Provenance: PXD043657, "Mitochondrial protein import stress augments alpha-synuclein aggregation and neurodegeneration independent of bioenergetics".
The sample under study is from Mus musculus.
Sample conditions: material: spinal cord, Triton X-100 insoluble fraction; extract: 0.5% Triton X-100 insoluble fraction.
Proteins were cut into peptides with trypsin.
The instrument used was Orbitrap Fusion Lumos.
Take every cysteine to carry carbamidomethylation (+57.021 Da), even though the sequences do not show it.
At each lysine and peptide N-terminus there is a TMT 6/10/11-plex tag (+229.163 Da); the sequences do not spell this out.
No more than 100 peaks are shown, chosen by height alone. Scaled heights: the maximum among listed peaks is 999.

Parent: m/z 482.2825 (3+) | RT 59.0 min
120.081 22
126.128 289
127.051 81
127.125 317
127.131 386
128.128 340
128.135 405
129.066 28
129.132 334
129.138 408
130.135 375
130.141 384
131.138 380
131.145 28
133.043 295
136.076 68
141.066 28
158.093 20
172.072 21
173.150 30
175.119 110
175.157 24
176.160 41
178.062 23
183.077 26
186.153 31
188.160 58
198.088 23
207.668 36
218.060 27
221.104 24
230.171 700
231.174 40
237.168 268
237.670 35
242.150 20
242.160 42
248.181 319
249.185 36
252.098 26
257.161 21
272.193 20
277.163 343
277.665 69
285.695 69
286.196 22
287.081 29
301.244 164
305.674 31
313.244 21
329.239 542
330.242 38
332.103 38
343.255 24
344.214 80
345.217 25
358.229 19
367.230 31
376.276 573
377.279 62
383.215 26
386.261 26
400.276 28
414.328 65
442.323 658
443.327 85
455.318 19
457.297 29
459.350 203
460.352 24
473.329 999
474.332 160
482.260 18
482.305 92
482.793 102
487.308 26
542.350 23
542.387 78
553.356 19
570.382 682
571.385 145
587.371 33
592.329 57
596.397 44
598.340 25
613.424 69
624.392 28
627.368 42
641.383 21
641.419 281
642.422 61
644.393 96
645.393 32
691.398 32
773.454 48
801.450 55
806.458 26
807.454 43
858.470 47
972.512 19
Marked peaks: y(1) +K (376.276), y(2) +P (473.329), y(2)++ (237.168), y(3) +N (587.371), y(4) +G (644.393), b(1) +V (329.239), b(2) +I (442.323), b(3) +Q (570.382), b(4) +A (641.419), b(5) +C (801.450), b(6) +G (858.470), b(7) +N (972.512), y(2)-H2O (455.318), y(4)-NH3 (627.368), b(3)-NH3 (553.356), b(4)-NH3 (624.392), a(1) (301.244), a(2) (414.328), a(3) (542.387), a(4) (613.424), a(5) (773.454), int(GN) (172.072), int(CG) (218.060), int(IQ) (242.150), int(CGN) (332.103), immonium C(cam) (133.043), tag ion (230.171), reporter ion (126.128), reporter ion (127.125), reporter ion (127.131), reporter ion (128.128), reporter ion (128.135), reporter ion (129.132), reporter ion (129.138), reporter ion (130.135), reporter ion (130.141), reporter ion (131.138), reporter ion (131.145), tag ion iso1 (231.174), y(2)++ iso1 (237.670), b(1) iso1 (330.242), y(1) iso1 (377.279), b(2) iso1 (443.327), y(2) iso1 (474.332), b(3) iso1 (571.385), b(4) iso1 (642.422), y(4) iso1 (645.393)
Rank 1: VIQACGNPK
Match probability: 0.99
Other possibilities: n/a
Explained intensity: 79%
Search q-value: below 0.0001
Protein: Glypican-1 (Gpc1, Q9QZF2)
Location: 338-346